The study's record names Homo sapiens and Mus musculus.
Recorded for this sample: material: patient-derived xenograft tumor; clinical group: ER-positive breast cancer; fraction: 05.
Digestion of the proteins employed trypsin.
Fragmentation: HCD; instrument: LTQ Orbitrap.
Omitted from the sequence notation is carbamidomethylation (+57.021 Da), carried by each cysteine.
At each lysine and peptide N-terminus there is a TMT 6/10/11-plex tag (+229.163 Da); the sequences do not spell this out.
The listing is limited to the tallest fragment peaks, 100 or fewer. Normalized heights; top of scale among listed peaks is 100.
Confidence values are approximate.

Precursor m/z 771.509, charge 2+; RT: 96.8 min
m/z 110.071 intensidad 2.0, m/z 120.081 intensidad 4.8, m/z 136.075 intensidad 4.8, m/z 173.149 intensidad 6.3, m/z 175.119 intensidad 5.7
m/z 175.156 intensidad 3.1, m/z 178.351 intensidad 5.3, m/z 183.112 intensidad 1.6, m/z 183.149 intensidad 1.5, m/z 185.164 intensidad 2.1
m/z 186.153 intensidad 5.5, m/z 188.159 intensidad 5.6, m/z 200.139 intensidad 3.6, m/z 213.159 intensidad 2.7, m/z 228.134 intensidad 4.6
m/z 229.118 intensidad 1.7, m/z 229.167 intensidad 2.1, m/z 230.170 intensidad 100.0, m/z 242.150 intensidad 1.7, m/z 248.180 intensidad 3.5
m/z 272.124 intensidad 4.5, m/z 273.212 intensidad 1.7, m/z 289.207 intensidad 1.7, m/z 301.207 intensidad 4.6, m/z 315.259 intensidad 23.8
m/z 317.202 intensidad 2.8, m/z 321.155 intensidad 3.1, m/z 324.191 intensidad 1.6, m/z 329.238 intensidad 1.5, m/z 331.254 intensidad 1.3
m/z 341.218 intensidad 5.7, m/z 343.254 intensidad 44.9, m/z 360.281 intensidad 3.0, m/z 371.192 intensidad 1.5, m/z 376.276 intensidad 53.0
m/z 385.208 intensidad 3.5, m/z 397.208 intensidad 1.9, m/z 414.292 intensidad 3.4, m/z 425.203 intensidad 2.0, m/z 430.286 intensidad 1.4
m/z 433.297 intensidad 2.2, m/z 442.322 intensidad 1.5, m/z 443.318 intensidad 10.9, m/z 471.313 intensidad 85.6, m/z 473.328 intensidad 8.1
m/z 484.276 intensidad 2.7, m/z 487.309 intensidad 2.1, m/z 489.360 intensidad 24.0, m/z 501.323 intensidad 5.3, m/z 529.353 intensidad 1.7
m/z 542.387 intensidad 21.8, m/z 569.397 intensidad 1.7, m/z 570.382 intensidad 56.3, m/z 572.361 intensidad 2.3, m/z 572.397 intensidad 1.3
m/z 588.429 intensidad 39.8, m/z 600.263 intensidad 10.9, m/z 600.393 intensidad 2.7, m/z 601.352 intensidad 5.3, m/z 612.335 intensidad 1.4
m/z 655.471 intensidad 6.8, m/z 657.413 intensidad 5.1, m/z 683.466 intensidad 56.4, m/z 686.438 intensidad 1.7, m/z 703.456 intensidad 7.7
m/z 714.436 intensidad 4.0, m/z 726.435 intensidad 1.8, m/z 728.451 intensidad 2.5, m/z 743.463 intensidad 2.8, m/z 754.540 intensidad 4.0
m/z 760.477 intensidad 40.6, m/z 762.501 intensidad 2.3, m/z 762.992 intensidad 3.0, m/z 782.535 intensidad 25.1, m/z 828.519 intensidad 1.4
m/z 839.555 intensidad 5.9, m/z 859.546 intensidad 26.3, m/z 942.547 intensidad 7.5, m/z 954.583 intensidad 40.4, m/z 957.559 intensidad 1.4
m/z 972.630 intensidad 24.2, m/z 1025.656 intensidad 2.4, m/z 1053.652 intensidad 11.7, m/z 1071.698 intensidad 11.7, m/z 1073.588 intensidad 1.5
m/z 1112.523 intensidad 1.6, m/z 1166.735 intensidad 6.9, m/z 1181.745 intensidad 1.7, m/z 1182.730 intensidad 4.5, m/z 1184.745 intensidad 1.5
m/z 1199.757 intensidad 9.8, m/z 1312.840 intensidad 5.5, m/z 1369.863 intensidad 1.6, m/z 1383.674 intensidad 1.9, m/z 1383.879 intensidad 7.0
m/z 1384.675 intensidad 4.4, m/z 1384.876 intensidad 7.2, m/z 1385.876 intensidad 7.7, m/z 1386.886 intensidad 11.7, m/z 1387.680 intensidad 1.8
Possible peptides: {"LQVLVGDVLK": "90%"}
Elemental formula: C66[13C]8H130N14[15N]2O18; Calculated mass: 1540.9958 Da; Bonds covered: 9 of 9; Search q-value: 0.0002; Observed mass: 1541.003 Da; Order taken from the database: none
Identified fragments:
185.164 → internal VL-CO
200.139 → internal QV-CO
213.159 → internal VL
228.134 → internal QV
230.170 → cleaved tag
272.124 → internal VGD
315.259 → a(1)+
341.218 → internal QVL
343.254 → b(1)+
371.192 → internal VGDV
376.276 → y(1)+
385.208 → internal LVGD
443.318 → a(2)+
471.313 → b(2)+
489.360 → y(2)+
542.387 → a(3)+
570.382 → b(3)+
588.429 → y(3)+
655.471 → a(4)+
683.466 → b(4)+
703.456 → y(4)+
754.540 → a(5)+
760.477 → y(5)+
762.501 → prec-H2O++
762.992 → prec-NH3++
782.535 → b(5)+
839.555 → b(6)+
859.546 → y(6)+
954.583 → b(7)+
972.630 → y(7)+
1025.656 → a(8)+
1053.652 → b(8)+
1071.698 → y(8)+
1166.735 → b(9)+
1181.745 → y(9)-H2O+
1182.730 → y(9)-NH3+
1199.757 → y(9)+